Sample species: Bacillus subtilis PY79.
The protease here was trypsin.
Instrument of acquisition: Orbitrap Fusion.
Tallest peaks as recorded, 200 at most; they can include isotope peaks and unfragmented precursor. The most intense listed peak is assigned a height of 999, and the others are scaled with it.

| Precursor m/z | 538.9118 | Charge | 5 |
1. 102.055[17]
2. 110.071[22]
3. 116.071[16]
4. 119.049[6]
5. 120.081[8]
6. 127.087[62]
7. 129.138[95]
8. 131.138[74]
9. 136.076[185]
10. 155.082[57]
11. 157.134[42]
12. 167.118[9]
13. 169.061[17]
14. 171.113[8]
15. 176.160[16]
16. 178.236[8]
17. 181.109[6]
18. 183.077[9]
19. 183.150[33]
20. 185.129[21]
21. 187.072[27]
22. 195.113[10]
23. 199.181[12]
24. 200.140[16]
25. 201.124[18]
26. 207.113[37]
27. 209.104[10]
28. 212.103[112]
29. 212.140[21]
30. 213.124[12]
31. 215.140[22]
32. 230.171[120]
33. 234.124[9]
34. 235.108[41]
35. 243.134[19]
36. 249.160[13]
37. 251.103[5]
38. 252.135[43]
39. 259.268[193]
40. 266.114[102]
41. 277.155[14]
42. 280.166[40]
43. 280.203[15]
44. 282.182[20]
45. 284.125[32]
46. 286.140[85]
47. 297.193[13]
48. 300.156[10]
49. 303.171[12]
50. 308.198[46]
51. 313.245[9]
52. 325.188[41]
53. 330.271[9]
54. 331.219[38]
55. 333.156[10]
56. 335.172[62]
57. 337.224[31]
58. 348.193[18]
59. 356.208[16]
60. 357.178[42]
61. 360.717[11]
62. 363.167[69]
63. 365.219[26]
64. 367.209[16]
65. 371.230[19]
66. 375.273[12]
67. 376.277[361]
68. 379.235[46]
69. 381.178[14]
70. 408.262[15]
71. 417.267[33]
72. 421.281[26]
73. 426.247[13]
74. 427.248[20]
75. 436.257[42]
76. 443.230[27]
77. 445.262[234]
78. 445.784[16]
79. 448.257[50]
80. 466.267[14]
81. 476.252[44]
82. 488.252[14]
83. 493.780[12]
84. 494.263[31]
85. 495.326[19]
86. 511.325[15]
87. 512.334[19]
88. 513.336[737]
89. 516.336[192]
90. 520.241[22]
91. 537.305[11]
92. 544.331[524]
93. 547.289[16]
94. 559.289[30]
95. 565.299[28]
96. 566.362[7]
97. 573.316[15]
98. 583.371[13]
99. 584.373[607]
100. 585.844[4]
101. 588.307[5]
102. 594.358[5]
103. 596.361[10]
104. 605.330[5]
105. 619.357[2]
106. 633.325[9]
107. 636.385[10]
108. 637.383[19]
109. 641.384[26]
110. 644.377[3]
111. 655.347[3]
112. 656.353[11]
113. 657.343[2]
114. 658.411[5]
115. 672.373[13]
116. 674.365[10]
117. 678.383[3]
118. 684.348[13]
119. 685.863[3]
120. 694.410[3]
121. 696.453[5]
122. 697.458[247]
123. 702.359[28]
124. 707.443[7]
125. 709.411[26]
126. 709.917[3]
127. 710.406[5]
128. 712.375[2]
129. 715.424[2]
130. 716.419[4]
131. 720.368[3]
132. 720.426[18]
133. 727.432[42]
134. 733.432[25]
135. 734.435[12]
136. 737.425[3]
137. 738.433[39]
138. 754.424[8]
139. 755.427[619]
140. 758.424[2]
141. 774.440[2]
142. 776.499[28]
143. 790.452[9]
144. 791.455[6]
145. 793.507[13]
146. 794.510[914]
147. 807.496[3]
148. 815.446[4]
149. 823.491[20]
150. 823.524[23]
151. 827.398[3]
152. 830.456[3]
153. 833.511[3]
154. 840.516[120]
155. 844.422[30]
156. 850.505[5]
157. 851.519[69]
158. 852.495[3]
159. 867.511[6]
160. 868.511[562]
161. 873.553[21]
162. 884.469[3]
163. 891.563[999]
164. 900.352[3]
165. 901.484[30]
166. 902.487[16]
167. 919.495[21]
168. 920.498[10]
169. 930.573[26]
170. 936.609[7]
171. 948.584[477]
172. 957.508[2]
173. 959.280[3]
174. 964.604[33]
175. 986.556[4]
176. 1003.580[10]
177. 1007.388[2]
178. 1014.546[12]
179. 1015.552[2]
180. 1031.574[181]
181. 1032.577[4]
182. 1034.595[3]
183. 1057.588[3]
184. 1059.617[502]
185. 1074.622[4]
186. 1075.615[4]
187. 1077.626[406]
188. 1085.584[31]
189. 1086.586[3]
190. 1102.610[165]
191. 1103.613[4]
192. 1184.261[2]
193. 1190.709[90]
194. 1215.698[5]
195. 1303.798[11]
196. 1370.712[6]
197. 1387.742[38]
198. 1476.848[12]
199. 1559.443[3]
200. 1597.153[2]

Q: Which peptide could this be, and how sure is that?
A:
1. [TMT6plex]-TNVPNIYAIGDIIEGPPLAHK[TMT6plex] [firm]

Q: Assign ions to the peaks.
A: 376.277 y1, 513.336 y2, 584.373 y3, 697.458 y4, 794.510 y5, 891.563 y6, 948.584 y7, 1077.626 y8, 1190.709 y9, 1303.798 y10, 738.433 y12(2+), 331.219 b1, 445.262 b2, 544.331 b3, 641.384 b4, 755.427 b5, 868.511 b6, 1031.574 b7, 1102.610 b8, 1215.698 b9, 1387.742 b11, 495.326 y2-H2O, 566.362 y3-H2O, 1059.617 y8-H2O, 427.248 b2-H2O, 850.505 b6-H2O, 1014.546 b7-NH3, 1085.584 b8-NH3, 1370.712 b11-NH3, 417.267 a2, 516.336 a3, 727.432 a5, 840.516 a6, 1003.580 a7, 1074.622 a8, 127.087 int(GP-CO), 155.082 int(GP), 157.134 int(AI-CO), 167.118 int(PP-CO), 169.061 int(EG-H2O), 171.113 int(IG), 181.109 int(AH-CO), 185.129 int(AI), 187.072 int(EG), 195.113 int(PP), 207.113 int(YA-CO), 209.104 int(AH), 212.103 int(PN), 215.140 int(IE-CO), 235.108 int(YA), 243.134 int(IE), 249.160 int(IY-CO), 252.135 int(GPP), 266.114 int(EGP-H2O), 277.155 int(IY), 282.182 int(PLA), 284.125 int(EGP), 286.140 int(IGD), 300.156 int(IEG), 308.198 int(PPL), 325.188 int(PNI), 348.193 int(IYA), 357.178 int(AIGD), 365.219 int(GPPL), 379.235 int(PPLA), 381.178 int(EGPP), 488.252 int(PNIY), 559.289 int(PNIYA), 672.373 int(PNIYAI), 102.055 Imm-E, 110.071 Imm-H, 136.076 Imm-Y, 230.171 whole tag, 129.138 reporter ion, 131.138 reporter ion, 1015.552 b7-NH3 13C, 1032.577 b7 13C, 1086.586 b8-NH3 13C, 1103.613 b8 13C

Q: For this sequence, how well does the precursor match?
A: Using the theoretical m/z of 538.9115, one obtains an error of +0.6 ppm.